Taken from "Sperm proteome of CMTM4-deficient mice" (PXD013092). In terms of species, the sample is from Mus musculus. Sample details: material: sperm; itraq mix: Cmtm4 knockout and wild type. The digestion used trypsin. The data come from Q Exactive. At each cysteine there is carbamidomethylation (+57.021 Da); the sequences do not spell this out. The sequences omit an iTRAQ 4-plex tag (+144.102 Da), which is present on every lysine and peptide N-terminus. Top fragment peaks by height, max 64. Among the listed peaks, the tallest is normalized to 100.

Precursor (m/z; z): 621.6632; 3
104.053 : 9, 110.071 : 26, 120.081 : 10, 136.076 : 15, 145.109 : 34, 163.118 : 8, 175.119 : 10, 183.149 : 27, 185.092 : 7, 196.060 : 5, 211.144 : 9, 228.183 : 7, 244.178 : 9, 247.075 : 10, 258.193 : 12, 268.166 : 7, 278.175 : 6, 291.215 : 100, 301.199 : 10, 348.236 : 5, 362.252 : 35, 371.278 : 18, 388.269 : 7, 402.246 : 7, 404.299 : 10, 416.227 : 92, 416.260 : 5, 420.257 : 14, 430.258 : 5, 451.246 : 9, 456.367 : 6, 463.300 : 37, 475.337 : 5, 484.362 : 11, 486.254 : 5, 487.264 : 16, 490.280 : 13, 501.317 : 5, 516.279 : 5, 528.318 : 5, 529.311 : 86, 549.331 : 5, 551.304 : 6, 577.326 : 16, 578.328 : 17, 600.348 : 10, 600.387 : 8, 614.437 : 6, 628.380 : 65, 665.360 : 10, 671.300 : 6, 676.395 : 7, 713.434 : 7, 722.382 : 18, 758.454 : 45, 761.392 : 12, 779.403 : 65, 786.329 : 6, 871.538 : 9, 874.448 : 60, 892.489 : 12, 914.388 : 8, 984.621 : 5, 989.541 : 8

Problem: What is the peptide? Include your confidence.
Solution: GVDIVMDPLGGSDTAK (0.99)

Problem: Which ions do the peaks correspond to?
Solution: 291.215 y1; 362.252 y2; 463.300 y3; 578.328 y4; 665.360 y5; 722.382 y6; 779.403 y7; 892.489 y8; 989.541 y9; 301.199 b2; 416.227 b3; 529.311 b4; 628.380 b5; 874.448 b7; 761.392 y7-H2O; 501.317 a4; 600.387 a5; 183.149 internal PL-CO; 211.144 internal PL; 247.075 internal MD; 268.166 internal PLG; 104.053 immonium M; 145.109 tag ion

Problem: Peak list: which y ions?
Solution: y1, y2, y3, y4, y5, y6, y7, y8 and y9.